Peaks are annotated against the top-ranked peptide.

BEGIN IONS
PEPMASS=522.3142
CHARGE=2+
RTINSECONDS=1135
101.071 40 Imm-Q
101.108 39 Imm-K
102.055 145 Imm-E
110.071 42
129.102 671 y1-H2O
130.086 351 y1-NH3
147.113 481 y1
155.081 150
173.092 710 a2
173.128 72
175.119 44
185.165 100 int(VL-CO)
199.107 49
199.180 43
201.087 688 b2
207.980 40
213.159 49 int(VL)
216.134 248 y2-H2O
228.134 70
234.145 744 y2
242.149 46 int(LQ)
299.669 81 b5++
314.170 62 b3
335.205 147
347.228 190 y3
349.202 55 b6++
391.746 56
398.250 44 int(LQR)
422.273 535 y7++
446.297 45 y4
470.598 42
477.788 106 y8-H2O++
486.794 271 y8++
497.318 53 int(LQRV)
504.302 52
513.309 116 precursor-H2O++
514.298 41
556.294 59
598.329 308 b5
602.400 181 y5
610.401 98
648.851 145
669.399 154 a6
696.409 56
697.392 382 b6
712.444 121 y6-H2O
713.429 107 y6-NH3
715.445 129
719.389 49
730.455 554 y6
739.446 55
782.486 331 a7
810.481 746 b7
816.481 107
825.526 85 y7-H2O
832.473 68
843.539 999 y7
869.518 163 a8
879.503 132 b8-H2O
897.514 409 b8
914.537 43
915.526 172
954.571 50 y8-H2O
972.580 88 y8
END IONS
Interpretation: AELQRVLSK 0.99
Formula: C45H82N14O14; Share of listed intensity explained: 85%; Neutral mass: 1042.614 Da

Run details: In terms of species, the sample is from Homo sapiens. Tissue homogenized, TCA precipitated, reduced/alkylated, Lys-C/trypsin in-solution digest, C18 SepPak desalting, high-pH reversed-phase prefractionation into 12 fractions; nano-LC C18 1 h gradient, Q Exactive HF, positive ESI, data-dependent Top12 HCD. The protease here was trypsin. Fragmentation = HCD.